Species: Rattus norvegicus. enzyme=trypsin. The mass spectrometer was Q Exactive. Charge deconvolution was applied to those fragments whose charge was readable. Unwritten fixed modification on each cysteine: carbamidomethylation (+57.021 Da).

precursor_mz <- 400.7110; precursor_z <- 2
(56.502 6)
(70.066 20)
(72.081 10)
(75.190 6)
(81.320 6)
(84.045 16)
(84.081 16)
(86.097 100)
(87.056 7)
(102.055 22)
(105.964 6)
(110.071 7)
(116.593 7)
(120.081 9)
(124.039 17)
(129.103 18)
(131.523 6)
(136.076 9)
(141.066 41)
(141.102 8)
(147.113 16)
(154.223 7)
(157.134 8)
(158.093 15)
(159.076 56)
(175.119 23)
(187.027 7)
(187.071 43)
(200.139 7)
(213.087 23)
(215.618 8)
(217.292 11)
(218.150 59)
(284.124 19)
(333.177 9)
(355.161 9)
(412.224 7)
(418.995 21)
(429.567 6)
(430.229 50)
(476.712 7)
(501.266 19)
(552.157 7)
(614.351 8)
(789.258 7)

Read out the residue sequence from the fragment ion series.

The precursor appears at m/z 400.7110 with charge 2+; its neutral mass is 799.407 Da.

y ladder, starting at 19.018 for water plus a proton, read from the C-terminus:
y1 147.113: +128.095 = K
y2 218.150: +71.037 = A
y3 333.177: +115.027 = D
y4 430.229: +97.052 = P
y5 501.266: +71.037 = A
y6 614.351: +113.085 = L/I
Last y ion to MH+: 186.06 = tentatively W, or A + D, or E + G, order unknown

Sequence with mass gaps: <186.06>LAPDAK. Mass does not tell L from I, so L stands for either.

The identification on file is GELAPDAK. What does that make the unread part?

GE weighs 186.064, for the gap of 186.06.
The peptide's calculated mass is 799.408 Da.

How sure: 0.99
Assigned peaks: y1 +K 147.11; y2 +A 218.15; y3 +D 333.18; y4 +P 430.23; y4++ 215.62; y5 +A 501.27; y6 +L 614.35; b2 +GE 187.07; y1-H2O 129.10; y2-H2O 200.14; a2 159.08; internal PD 213.09; internal APD 284.12; internal APDA 355.16; Imm-P 70.07; Imm-E-H2O 84.05; Imm-K-NH3 84.08; Imm-L/I 86.10; Imm-E 102.06